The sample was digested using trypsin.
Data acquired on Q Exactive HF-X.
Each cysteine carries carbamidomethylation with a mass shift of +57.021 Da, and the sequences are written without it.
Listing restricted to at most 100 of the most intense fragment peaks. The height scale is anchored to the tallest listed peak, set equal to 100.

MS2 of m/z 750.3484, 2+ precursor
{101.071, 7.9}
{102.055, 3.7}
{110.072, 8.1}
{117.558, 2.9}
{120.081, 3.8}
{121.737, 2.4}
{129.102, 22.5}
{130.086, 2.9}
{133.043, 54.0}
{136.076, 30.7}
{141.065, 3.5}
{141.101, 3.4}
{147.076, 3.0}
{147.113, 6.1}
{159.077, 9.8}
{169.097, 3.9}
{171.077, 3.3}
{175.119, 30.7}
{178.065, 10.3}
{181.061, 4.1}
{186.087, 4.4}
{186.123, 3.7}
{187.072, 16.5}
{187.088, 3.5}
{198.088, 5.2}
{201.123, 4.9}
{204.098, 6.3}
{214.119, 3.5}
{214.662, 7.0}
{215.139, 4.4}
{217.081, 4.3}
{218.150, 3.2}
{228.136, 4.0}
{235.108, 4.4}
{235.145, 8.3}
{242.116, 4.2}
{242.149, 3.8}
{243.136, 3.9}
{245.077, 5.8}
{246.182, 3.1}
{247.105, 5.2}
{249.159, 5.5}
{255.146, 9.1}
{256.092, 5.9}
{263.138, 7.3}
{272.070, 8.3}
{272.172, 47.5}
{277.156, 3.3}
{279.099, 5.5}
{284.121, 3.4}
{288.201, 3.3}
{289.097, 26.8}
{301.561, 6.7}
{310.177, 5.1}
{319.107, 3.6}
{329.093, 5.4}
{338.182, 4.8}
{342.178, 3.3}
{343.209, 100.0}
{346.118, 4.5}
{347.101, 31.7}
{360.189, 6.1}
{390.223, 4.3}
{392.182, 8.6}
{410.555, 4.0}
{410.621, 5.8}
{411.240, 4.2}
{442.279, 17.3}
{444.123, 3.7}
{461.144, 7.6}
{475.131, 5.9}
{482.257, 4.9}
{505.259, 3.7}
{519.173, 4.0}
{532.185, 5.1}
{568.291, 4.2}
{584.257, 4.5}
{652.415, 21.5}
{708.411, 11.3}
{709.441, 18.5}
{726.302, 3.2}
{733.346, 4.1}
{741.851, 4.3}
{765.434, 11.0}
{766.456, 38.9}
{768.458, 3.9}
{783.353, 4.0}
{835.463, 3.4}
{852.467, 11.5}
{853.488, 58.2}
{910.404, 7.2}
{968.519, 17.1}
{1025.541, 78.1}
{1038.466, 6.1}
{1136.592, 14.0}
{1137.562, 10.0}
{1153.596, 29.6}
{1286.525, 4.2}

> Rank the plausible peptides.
{"DACQGDSGGPLVAPR": 0.99}

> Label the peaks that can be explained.
101.071 (imm(Q)); 133.043 (imm(C(cam))); 141.101 (AP-CO internal); 159.077 (a2); 169.097 (AP internal); 175.119 (y1); 186.087 (QG internal); 187.072 (b2); 255.146 (y2-NH3); 272.172 (y2); 289.097 (CQ internal); 319.107 (a3); 329.093 (b3-H2O); 343.209 (y3); 346.118 (CQG internal); 347.101 (b3); 442.279 (y4); 461.144 (CQGD internal); 532.185 (b5); 568.291 (y12-H2O++); 652.415 (y6); 709.441 (y7); 766.456 (y8); 853.488 (y9); 968.519 (y10); 1025.541 (y11); 1153.596 (y12)